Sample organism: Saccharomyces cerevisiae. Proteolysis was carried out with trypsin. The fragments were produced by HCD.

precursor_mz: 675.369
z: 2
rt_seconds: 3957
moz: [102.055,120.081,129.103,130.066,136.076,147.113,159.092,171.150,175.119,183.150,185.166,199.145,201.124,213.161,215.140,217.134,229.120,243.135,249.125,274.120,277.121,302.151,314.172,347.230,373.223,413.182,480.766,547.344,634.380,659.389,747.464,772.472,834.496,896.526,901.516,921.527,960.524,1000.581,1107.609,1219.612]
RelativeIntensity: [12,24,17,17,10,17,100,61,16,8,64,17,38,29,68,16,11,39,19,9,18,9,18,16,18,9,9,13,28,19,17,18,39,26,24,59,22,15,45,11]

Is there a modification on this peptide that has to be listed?
No reportable modification.

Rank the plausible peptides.
LEWSSLSSLSIK (prob. 0.90)

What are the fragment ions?
102.055 imm(E) | 129.103 y1-18 | 147.113 y1 | 159.092 imm(W) | 201.124 SL internal | 215.140 a2 | 243.135 b2 | 274.120 WS internal | 347.230 y3 | 547.344 y5 | 634.380 y6 | 747.464 y7 | 834.496 y8 | 921.527 y9 | 1107.609 y10